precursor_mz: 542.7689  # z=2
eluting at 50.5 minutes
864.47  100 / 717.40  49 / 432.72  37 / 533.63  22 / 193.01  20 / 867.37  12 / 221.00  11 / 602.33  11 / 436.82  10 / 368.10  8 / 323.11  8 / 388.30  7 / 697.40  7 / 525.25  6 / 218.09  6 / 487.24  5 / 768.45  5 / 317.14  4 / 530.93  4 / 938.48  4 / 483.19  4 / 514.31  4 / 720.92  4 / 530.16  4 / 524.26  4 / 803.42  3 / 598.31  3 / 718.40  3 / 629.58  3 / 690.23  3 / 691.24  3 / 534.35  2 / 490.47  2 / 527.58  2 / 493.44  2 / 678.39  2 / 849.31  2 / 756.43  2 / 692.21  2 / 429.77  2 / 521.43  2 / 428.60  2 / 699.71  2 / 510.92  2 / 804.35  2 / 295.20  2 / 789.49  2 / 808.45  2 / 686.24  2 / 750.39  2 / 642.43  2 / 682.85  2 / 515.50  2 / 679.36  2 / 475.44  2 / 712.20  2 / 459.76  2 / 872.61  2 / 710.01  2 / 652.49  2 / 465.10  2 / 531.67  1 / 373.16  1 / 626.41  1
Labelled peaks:
218.09 y2
317.14 y3
388.30 y4
487.24 y5
602.33 y6
717.40 y7
864.47 y8
432.72 y8^2
514.31 y9^2
221.00 b2
368.10 b3
483.19 b4
598.31 b5
697.40 b6
768.45 b7
867.37 b8
938.48 b9
849.31 b8-H2O
193.01 a2
533.63 p-H2O^2
718.40 y7 isotope
Putative peptide: GYFDDVAVAK 0.99
Molecular formula: C50H73N11O16 | Error: -0.4 ppm | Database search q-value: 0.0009 | Precursor neutral mass: 1083.523 Da

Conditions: Sample details: organism: groundwater microbial community; material: filtered groundwater biomass; setting: high-CO2 cold-water geyser groundwater; extract: SDS protein extract, in-gel tryptic digest. Protein cleavage by trypsin. The peptide ions were fragmented by CID; the mass spectrometer was LTQ Orbitrap Elite. Fragment masses are of low resolution, good to about 0.5 m/z.